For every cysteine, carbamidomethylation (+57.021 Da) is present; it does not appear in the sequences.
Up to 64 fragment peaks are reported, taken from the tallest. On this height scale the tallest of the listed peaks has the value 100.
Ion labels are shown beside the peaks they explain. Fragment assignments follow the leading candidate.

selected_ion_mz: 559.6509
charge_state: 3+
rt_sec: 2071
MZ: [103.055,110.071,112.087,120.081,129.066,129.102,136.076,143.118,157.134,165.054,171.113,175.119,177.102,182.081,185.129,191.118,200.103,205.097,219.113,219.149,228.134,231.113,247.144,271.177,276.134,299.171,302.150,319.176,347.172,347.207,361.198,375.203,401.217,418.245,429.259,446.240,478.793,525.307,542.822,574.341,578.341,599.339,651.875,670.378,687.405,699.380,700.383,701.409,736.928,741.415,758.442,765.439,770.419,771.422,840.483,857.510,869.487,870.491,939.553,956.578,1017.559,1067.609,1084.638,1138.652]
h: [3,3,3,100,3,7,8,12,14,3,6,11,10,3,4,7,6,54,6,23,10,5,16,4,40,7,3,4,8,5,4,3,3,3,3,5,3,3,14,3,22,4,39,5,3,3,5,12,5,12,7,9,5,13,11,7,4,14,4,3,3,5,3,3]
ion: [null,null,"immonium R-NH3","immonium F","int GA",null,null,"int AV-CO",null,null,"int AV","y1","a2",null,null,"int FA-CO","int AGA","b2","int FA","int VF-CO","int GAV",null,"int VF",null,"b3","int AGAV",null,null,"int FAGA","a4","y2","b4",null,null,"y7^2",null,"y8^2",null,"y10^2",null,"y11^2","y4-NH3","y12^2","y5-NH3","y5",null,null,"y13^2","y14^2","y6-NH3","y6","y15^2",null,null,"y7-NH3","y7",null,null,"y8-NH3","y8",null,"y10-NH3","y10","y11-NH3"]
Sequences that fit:
1. FGAVFAGAVVAAVRWR 99%
PTMs: none
Monoisotopic mass: 1675.9311 Da
Precursor mass error: -0.1 ppm
Matched intensity: 80%
Bonds covered: 12 of 15

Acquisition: Biological source: Homo sapiens. HLA-DQ was affinity purified with anti-DQ antibody SPV-L3, and peptides were acid eluted and desalted on C18 tips. Analysis used nano-LC on a PepMap C18 15 cm column with a 45 min gradient, Q Exactive data-dependent MS/MS, and MaxQuant label-free quantification. Sample conditions: strain: EBV-transformed B-lymphoblastoid cell line; material: cells; medium: RPMI with 10% fetal calf serum; extract: HLA-DQ bound peptides, anti-DQ affinity purification and acid elution; method: nano-LC C18, Q Exactive data-dependent acquisition, positive mode. Fragmentation was carried out by HCD.